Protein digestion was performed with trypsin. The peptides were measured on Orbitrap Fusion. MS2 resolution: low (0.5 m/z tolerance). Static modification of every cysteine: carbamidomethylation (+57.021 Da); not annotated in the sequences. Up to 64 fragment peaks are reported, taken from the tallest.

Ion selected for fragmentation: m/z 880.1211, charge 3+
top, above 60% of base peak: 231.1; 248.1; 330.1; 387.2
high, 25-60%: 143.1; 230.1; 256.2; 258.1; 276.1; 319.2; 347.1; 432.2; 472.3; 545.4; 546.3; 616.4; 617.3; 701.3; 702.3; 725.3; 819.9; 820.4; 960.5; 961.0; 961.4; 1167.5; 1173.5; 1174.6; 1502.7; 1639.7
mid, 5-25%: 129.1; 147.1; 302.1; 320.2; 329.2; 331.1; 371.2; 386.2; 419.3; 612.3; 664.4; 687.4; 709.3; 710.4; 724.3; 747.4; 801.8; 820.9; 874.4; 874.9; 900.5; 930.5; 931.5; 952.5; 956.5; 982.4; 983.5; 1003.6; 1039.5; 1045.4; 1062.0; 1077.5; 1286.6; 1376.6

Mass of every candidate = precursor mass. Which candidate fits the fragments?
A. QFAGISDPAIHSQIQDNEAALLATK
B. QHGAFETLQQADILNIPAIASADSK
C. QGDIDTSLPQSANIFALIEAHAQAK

The answer is A.

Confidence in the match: 99%
What each peak is: 129.1 y1-18; 147.1 y1; 230.1 y2-18; 231.1 y2-17; 248.1 y2; 258.1 b2-18; 276.1 b2; 302.1 y3-17; 319.2 y3; 329.2 b3-18; 347.1 b3; 386.2 b4-18; 387.2 b4-17; 432.2 y4; 545.4 y5; 616.4 y6; 687.4 y7; 701.3 b7-18; 724.3 b14-18^2; 820.4 y15^2; 874.4 p-18^3; 930.5 y9; 961.0 y18^2; 982.4 b10-18; 983.5 b10-17; 1045.4 y10; 1062.0 y20^2; 1173.5 y11; 1286.6 y12